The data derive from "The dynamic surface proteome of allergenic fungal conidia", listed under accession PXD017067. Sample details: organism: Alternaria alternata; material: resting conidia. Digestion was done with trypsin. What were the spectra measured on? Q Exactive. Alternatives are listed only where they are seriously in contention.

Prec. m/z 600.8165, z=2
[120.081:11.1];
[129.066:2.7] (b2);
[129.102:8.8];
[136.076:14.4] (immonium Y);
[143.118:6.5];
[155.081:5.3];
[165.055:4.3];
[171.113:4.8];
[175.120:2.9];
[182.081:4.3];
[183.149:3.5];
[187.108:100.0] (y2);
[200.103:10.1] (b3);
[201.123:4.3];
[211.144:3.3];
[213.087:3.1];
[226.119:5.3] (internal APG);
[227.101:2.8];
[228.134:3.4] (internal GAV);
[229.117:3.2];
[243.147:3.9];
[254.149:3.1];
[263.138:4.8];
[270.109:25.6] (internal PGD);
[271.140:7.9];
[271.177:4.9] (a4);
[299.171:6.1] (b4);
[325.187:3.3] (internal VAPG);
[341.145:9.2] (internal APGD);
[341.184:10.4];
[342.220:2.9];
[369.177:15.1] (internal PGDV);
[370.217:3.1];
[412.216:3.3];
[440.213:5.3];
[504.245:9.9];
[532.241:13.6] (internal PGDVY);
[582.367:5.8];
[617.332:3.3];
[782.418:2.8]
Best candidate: AGAVAPGDVYIPA
Confidence: speculative
Lower-ranked matches: none in contention
Precursor neutral mass: 1199.618 Da